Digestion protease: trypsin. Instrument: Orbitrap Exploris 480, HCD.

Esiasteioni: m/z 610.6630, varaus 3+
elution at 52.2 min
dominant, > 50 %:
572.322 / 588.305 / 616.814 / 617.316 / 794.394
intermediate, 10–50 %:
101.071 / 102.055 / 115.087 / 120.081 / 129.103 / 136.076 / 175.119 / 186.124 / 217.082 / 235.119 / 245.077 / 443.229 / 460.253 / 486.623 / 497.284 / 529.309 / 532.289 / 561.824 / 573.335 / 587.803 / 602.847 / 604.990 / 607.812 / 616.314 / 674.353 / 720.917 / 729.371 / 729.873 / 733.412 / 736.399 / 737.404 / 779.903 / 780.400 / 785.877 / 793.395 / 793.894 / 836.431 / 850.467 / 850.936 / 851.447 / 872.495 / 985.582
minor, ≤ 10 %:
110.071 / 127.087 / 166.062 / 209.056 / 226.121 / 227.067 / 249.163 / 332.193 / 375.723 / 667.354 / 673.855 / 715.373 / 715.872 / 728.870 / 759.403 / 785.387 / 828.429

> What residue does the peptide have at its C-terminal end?
Residue: arginine (R).

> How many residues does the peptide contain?
Its length is 15 residues.

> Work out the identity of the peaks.
175.12 = y(1) | 497.28 = y(4) | 375.72 = y(6)++ | 602.85 = y(10)++ | 486.62 = y(12)+++ | 529.31 = y(13)+++ | 572.32 = y(14)+++ | 245.08 = b(2) | 836.43 = b(7) | 667.35 = b(11)++ | 715.87 = b(12)++ | 779.90 = b(13)++ | 828.43 = b(14)++ | 733.41 = y(6)-NH3 | 720.92 = y(12)-NH3++ | 227.07 = b(2)-H2O | 217.08 = a(2) | 604.99 = precursor-NH3+++ | 101.07 = Imm-Q | 102.06 = Imm-E | 120.08 = Imm-F | 780.40 = b(13)++ M+1

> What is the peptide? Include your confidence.
DEQPRPIPFPRPQPR
Confidence: 99%
Other possibilities: nothing close